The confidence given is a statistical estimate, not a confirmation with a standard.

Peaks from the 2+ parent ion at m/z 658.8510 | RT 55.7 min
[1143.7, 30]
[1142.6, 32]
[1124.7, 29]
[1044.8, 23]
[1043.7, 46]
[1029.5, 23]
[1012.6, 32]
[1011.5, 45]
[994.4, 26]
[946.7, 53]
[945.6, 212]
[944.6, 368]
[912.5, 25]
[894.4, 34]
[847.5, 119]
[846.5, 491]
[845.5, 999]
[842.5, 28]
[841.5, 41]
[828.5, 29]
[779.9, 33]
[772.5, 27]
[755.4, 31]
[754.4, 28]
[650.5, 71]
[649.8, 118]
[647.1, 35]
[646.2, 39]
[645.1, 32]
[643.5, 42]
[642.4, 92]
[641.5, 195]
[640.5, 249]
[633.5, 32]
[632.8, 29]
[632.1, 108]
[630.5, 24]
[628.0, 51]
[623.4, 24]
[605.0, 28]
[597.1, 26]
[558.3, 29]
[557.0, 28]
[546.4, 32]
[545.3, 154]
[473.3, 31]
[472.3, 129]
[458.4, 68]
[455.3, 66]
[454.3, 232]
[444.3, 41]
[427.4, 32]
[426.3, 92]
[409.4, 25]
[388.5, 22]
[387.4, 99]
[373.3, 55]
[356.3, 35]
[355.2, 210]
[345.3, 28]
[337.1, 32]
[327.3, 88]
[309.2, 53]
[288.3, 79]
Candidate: EGSVVWNSAVLR
Assignment confidence: 99%
Modified residues: none
Elemental formula: C58H93N17O18
Theoretical neutral mass: 1315.6884 Da
Intensity explained: 67%
Backbone bonds with an ion: 8 of 11
Protein match: CUB and Sushi multiple domains 2 (Csmd2, V9GX34)
Organism: Mus musculus
Observed mass: 1315.687 Da
Order not fixed by the main ion series: E1-S3, W6-N7
Peak identities: 288.3: y2, 387.4: y3, 458.4: y4, 545.3: y5, 845.5: y7, 944.6: y8, 1043.7: y9, 373.3: b4, 472.3: b5, 772.5: b7, 1029.5: b10, 1142.6: b11, 828.5: y7-NH3, 355.2: b4-H2O, 454.3: b5-H2O, 754.4: b7-H2O, 755.4: b7-NH3, 841.5: b8-H2O, 912.5: b9-H2O, 1011.5: b10-H2O, 1124.7: b11-H2O, 345.3: a4, 444.3: a5, 649.8: prec-H2O(2+), 356.3: b4-H2O M+1, 388.5: y3 M+1, 473.3: b5 M+1, 546.4: y5 M+1, 846.5: y7 M+1, 945.6: y8 M+1, 1044.8: y9 M+1

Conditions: Taxonomy: Mus musculus. Conditions of this sample: run type: fraction series; material: brain; extract: whole proteome, in-gel tryptic digest; fraction: 1. The protease here was trypsin. Precursors were fragmented using CID; instrument: LTQ Orbitrap. MS2 resolution: low (0.5 m/z tolerance).